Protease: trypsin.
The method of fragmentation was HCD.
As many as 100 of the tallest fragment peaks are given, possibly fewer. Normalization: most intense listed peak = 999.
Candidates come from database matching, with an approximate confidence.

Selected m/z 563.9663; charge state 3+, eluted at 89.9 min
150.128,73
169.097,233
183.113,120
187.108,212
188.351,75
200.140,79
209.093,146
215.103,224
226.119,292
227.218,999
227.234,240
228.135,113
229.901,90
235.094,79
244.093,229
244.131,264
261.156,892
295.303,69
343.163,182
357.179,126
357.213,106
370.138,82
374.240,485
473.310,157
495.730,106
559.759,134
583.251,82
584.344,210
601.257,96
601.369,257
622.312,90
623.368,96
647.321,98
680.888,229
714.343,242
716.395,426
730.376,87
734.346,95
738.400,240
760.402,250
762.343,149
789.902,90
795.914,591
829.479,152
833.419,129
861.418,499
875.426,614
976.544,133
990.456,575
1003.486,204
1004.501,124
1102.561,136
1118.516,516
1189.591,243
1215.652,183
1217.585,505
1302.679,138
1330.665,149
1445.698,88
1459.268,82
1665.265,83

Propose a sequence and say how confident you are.
VDDDRLFLDQVLNK (confident)

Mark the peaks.
187.108 = a2 | 200.140 = internal QV-CO | 215.103 = b2 | 228.135 = internal QV | 244.093 = internal DQ | 244.131 = y2-NH3 | 261.156 = y2 | 343.163 = internal DQV | 357.179 = internal LDQ | 357.213 = y3-NH3 | 374.240 = y3 | 473.310 = y4 | 583.251 = b5-H2O | 584.344 = y5-NH3 | 601.257 = b5 | 601.369 = y5 | 623.368 = y10^2 | 680.888 = y11^2 | 714.343 = b6 | 716.395 = y6 | 738.400 = y12^2 | 795.914 = y13^2 | 829.479 = y7 | 833.419 = a7 | 861.418 = b7 | 976.544 = y8 | 1189.591 = a10 | 1217.585 = b10

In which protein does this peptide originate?
Uncharacterized protein C1orf131 homolog (fsaf1, B3DHE5), residues 12 to 25.

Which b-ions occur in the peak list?
b2, b5, b6, b7 and b10.

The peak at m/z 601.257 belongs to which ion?
Identity of m/z 601.257: b5 - the first 5 residues (VDDDR), charge 1+.

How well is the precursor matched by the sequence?
The deviation from the calculated m/z of 563.9651 is +2.2 ppm.